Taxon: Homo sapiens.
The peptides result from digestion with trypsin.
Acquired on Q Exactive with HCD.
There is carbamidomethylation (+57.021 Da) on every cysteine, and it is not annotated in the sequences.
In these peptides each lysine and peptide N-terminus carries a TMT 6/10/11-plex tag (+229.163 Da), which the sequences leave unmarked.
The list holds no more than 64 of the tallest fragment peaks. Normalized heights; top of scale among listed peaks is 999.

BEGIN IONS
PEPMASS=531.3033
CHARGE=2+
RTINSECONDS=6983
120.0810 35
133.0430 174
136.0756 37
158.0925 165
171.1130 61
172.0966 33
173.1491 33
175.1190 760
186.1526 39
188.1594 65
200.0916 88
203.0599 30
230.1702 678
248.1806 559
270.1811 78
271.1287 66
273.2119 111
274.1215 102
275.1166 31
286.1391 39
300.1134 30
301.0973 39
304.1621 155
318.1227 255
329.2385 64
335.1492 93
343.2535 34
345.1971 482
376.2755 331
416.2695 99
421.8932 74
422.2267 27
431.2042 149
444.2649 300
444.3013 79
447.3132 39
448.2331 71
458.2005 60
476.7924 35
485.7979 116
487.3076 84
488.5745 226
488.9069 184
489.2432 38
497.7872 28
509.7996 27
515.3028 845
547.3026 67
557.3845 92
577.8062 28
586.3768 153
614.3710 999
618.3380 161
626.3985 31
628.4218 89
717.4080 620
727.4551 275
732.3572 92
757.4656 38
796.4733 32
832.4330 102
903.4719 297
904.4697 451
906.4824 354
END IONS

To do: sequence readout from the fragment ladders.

Precursor m/z 531.3033, charge 2+, neutral mass 1060.592 Da.

Beginning at water plus a proton (19.018), read the y ions from the C-terminus:
y1 175.1190: +156.1012 = R
y2 335.1492: +160.0302 = C(+57.02)
y3 448.2331: +113.0839 = L/I
y4 547.3026: +99.0695 = V
y5 618.3380: +71.0354 = A
y6 717.4080: +99.0700 = V
Last y ion to MH+: 344.19 = D with the terminal +229.16

Reading the b ions from the N-terminus, with a proton (1.007) as the start:
b1 345.1971: +344.1898 = D with the terminal +229.16
b2 444.2649: +99.0678 = V
b3 515.3028: +71.0379 = A
b4 614.3710: +99.0682 = V
b5 727.4551: +113.0841 = L/I
From the final b ion to the whole peptide (MH+ minus water): 316.13 = a gap that may be C(+57.02) + R (this step gives no order)

The peptide DVAVLCR is the match, with a theoretical mass of 1060.590 Da. These steps cannot tell L from I.

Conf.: 0.99
Peak labels: 133.0430 -> Imm-C(cam), 158.0925 -> y1-NH3, 171.1130 -> int VA, 175.1190 -> y1, 230.1702 -> whole tag, 270.1811 -> int VAV, 274.1215 -> int LC, 318.1227 -> y2-NH3, 335.1492 -> y2, 345.1971 -> b1, 416.2695 -> a2, 431.2042 -> y3-NH3, 444.2649 -> b2, 448.2331 -> y3, 487.3076 -> a3, 515.3028 -> b3, 547.3026 -> y4, 586.3768 -> a4, 614.3710 -> b4, 618.3380 -> y5, 717.4080 -> y6, 727.4551 -> b5